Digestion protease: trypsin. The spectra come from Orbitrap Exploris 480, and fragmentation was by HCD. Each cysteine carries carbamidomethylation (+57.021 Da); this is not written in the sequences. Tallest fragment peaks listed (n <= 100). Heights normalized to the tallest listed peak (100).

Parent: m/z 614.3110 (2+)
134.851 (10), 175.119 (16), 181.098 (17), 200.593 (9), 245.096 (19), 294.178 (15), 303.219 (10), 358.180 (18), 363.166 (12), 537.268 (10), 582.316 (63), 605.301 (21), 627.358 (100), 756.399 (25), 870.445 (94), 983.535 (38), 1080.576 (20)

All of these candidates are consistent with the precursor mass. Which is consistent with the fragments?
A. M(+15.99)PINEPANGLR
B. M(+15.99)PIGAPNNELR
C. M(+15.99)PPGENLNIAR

Answer: A, M(+15.99)PINEPANGLR.

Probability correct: 99%
Peak identities: y1 = 175.12, b2-CH4SO = 181.10, b2 = 245.10, b3 = 358.18, b5-CH4SO = 537.27, p-CH4SO²⁺ = 582.32, p-H2O²⁺ = 605.30, y6 = 627.36, y7 = 756.40, y8 = 870.45, y9 = 983.54, y10 = 1080.58